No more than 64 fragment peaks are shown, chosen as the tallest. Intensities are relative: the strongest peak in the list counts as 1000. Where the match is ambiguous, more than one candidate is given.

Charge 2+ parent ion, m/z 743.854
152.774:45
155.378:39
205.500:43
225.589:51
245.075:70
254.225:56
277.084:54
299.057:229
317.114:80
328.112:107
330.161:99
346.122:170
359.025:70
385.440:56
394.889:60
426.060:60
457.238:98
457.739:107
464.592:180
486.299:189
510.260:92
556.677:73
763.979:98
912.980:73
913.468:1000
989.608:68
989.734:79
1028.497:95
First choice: DETLDPTNDPITR (good, 90%)
Calculated mass: 1485.6947 Da
Matched intensity: 56%
Bonds covered: 5 of 12
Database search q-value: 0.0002
Neutral mass: 1485.693 Da
Residues whose order the peaks leave open: D1-E2, P6-D9, P10-R13
Fragment matches:
486.30,y4
913.47,y8
457.24,y8++
1028.50,y9
245.08,b2
346.12,b3
328.11,b3-H2O
330.16,int TLD
457.74,y8++ 13C

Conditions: Sample organism: Arabidopsis thaliana. The sample: strain: Col-0; extract: anti-YFP co-immunoprecipitate. Digestion was done with trypsin. Note that the instrument was Q Exactive. Fragments with a clear isotope pattern were recalculated as singly charged ions.